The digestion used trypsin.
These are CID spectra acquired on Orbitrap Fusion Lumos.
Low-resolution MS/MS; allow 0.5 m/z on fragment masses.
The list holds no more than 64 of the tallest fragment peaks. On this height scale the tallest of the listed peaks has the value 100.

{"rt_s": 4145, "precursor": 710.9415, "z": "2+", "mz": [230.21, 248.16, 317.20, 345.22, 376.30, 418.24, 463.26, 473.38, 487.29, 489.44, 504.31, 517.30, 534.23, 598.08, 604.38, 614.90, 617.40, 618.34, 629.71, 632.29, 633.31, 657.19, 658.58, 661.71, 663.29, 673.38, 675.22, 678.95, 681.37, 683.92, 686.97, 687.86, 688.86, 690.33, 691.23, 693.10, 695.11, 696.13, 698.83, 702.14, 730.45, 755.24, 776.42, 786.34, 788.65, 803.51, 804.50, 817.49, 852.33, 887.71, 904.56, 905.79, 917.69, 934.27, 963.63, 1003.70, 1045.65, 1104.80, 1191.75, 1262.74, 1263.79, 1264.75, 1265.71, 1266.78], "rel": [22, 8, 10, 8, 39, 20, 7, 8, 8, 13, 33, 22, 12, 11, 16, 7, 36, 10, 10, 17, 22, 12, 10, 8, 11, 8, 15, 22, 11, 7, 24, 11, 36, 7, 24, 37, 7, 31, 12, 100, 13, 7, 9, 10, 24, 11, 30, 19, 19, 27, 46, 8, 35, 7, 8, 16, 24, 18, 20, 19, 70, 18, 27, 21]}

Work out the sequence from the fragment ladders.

Converting the precursor at m/z 710.9415 (2+) to neutral mass gives 1419.868 Da.

y series, C-terminal end first, starting from the mass of water plus a proton (19.018):
y1 376.30: +357.28 = K(+229.16)
y2 504.31: +128.01 = Q
y3 617.40: +113.09 = L/I
y4 730.45: +113.05 = L/I
y5 817.49: +87.04 = S
y6 904.56: +87.07 = S
y7 1003.70: +99.14 = V
y8 1104.80: +101.10 = T
Intact peptide (MH+) less the final y ion: 316.08 = S with the terminal +229.16

Start at 1.007 (a proton) and follow the b series from the N-terminus:
b1 317.20: +316.19 = S with the terminal +229.16
b2 418.24: +101.04 = T
b3 517.30: +99.06 = V
b4 604.38: +87.08 = S
b5 691.23: +86.85 = S
b6 804.50: +113.27 = L/I
b7 917.69: +113.19 = L/I
b8 1045.65: +127.96 = Q
Step from the last b ion to MH+ less water: 357.22 = K(+229.16)

Assigned peptide (+229.16)-STVSSLLQK(+229.16), theoretical mass 1419.870 Da. These steps cannot tell L from I.

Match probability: 99%
What each peak is: 317.20 is b1 | 376.30 is y1 | 418.24 is b2 | 487.29 is y2-NH3 | 489.44 is a3 | 504.31 is y2 | 517.30 is b3 | 604.38 is b4 | 617.40 is y3 | 618.34 is y3 iso1 | 673.38 is b5-H2O | 691.23 is b5 | 702.14 is parent-H2O(2+) | 730.45 is y4 | 776.42 is a6 | 804.50 is b6 | 817.49 is y5 | 904.56 is y6 | 917.69 is b7 | 1003.70 is y7 | 1045.65 is b8 | 1104.80 is y8